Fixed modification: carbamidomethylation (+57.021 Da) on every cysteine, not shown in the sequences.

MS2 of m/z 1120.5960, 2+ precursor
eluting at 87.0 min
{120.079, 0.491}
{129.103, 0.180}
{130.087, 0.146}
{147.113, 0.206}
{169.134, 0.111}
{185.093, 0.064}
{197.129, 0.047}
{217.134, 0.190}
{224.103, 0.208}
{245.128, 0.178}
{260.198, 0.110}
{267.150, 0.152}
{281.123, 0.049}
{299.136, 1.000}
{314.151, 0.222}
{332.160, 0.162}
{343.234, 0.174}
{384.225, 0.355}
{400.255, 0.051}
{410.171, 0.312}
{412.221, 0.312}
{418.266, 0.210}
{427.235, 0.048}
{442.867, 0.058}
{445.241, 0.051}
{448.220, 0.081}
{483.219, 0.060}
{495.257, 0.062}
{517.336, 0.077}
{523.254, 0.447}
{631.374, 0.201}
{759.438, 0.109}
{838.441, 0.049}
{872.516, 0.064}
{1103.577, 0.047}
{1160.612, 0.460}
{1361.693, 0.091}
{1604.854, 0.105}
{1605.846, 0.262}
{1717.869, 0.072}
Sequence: [-17.0265]-QIPSGGLPFSIGCAIQNVGTLK, probability 99%
Modified residues: cyclisation to pyroglutamate on the N-terminus | Elemental formula: C100H162N26O30S | Mass error: +4.6 ppm | Backbone bonds with an ion: 10 of 21 | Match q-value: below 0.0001 | Observed mass: 2239.177 Da
Labelled peaks: 120.079 immonium F, 129.103 y1-H2O, 130.087 y1-NH3, 147.113 y1, 185.093 internal-PS, 197.129 a2, 217.134 internal-PF-CO, 245.128 internal-PF, 260.198 y2, 299.136 internal-PSGG, 314.151 internal-PFS-H2O, 332.160 internal-PFS, 343.234 y3-H2O, 400.255 y4-H2O, 412.221 internal-PSGGL, 418.266 y4, 448.220 b5-H2O, 495.257 a6, 517.336 y5, 523.254 b6, 631.374 y6, 759.438 y7, 872.516 y8, 1160.612 y11, 1604.854 y15

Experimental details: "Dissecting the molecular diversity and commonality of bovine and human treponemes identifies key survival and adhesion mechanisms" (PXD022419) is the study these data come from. Experimental condition: material: cell pellet. Peptides were produced with trypsin as the protease. Spectra were acquired on Q Exactive.